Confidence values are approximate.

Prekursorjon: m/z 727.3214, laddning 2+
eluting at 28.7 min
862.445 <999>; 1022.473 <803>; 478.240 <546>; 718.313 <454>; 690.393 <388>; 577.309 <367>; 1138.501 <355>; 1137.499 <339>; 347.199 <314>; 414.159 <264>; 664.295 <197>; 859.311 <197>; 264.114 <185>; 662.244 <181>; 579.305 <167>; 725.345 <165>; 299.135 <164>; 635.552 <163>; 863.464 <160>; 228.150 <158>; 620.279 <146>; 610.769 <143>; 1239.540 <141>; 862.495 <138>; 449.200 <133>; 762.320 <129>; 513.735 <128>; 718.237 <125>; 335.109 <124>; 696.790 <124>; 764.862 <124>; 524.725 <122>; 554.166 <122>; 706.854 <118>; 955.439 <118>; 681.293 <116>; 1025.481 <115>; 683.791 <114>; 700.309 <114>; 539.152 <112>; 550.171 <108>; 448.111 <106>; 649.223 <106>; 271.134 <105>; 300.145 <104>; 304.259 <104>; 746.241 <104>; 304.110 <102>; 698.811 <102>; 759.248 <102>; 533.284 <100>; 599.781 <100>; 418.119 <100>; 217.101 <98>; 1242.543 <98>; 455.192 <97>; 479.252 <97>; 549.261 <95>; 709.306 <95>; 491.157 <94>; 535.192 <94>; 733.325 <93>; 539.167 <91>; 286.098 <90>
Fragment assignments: 347.20 (y3 +TAR), 478.24 (y4 +M), 577.31 (y5 +V), 690.39 (y6 +L), 862.45 (y8 +GD), 1022.47 (y9 +C[Carbamidomethyl]), 1137.50 (y10 +D), 698.81 (y13^2 +AST), 649.22 (b7), 610.77 (y11-18^2), 299.14 (b4-18), 414.16 (b5-18), 746.24 (b8-18), 859.31 (b9-18), 718.31 (parent-18^2), 304.11 (STD internal), 448.11 (DC[Carbamidomethyl]GD internal), 1138.50 (y10 M+1)
Peptide call: GASTDC[Carbamidomethyl]GDLVMTAR
P(correct): 99%
Mods: carbamidomethylation on C6; Calculated mass: 1452.6337 Da; Precursor error: -3.8 ppm; Matched intensity: 51%; Order taken from the database: A2-T4, T12-R14

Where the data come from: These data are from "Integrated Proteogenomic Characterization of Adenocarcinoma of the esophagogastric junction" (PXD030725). The sample analysed here came from Homo sapiens. Sample details: material: esophagogastric junction tissue. Digestion of the proteins employed trypsin. The measurements were made on autoflex.